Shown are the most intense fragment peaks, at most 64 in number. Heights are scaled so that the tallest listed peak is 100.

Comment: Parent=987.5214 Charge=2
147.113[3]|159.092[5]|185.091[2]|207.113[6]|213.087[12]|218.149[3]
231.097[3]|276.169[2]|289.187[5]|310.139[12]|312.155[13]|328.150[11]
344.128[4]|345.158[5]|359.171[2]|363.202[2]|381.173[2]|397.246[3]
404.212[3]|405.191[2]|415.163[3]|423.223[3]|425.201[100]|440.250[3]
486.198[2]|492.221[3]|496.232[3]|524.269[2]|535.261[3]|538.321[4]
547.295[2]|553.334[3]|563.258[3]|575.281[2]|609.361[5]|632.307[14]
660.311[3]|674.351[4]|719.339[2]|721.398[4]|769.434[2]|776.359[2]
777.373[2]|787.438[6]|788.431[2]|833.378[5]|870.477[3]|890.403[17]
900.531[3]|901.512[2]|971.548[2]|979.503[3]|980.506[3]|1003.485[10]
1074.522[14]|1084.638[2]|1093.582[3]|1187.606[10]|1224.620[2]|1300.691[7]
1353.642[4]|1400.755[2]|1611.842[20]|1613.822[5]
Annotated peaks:
y1: 147.113
y2: 218.149
y3: 289.187
y4: 404.212
y6: 632.307
y7: 719.339
y8: 776.359
y9: 833.378
y10: 890.403
y11: 1003.485
y12: 1074.522
y13: 1187.606
y14: 1300.691
y17: 1611.842
y18++: 870.477
b3: 363.202
b5: 575.281
b6: 674.351
b7: 787.438
b9: 971.548
b10: 1084.638
a2: 207.113
internal PDV: 312.155
internal PMD: 344.128
internal PMDA: 415.163
internal KPDV: 440.250
internal PMDAA: 486.198
internal PDVII: 538.321
internal PDVIIA: 609.361
Best hit: SFKPDVIIALGGGSPMDAAK [99%]
Molecular formula: C88H144N22O27S | Monoisotopic mass: 1973.0292 Da | Error: -0.5 ppm | Backbone bonds with an ion: 16 of 19 | Cleavage: one end was not made by the enzyme | Residues whose order the peaks leave open: S1-F2, P4-D5, P15-M16

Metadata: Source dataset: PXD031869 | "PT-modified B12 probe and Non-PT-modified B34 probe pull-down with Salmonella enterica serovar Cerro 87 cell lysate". The specimen is from Salmonella enterica subsp. enterica serovar Cerro. The sample: strain: Cerro 87; material: cell lysate pull-down; medium: LB; treatment: PT-modified DNA probe B12 pull-down. Peptides were produced with trypsin as the protease. The data come from Q Exactive.